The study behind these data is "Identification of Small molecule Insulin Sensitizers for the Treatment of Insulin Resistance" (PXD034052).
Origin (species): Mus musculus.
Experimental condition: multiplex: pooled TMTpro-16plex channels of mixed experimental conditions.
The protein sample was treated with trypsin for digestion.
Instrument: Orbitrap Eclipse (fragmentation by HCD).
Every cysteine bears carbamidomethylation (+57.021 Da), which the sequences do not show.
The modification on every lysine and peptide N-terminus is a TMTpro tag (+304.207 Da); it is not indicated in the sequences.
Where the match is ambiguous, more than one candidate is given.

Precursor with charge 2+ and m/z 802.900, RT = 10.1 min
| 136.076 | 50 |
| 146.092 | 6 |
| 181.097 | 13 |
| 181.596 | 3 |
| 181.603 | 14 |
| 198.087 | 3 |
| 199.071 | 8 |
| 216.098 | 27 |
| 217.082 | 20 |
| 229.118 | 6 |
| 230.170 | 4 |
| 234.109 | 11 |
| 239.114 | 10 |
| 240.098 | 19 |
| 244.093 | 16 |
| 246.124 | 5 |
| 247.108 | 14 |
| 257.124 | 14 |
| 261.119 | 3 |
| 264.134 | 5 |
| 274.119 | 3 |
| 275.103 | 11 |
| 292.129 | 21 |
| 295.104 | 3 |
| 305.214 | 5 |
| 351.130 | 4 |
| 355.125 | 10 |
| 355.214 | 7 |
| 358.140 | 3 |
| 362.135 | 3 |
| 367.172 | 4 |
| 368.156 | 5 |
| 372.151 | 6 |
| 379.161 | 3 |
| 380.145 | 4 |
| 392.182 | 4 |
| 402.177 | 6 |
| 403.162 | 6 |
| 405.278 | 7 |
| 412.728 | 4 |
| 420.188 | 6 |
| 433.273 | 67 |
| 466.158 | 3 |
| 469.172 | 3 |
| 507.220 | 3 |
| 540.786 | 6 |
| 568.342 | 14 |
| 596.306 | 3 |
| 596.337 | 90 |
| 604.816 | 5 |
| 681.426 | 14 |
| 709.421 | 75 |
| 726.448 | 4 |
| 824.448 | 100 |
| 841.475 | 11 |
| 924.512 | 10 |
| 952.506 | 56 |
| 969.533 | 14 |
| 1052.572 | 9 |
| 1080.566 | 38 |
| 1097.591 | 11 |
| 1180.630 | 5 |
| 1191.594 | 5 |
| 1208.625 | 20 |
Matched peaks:
y2	234.109
b1	433.273
b2	596.337
b3	709.421
b4	824.448
b5	952.506
b6	1080.566
b7	1208.625
y2-H2O	216.098
y2-NH3	217.082
y3-H2O	379.161
y3-NH3	380.145
y4-H2O	507.220
b7-NH3	1191.594
a1	405.278
a2	568.342
a3	681.426
a5	924.512
a6	1052.572
a7	1180.630
internal LD	229.118
internal DQ	244.093
internal QQ	257.124
internal QY-CO	264.134
internal QY	292.129
internal DQQ	372.151
internal YLD	392.182
internal QQY	420.188
immonium Y	136.076
cleaved tag	305.214
ID: QYLDQQQYQS
Match probability: 0.99
Molecular formula: C64[13C]7H106N16[15N]2O24
Matched intensity: 76%
Backbone bonds with an ion: 8 of 9
Protein: Cell division cycle protein 16 homolog (Cdc16, Q8R349)
Position in protein: 12-21
Measured neutral mass: 1603.785 Da
Order not fixed by the main ion series: Q9-S10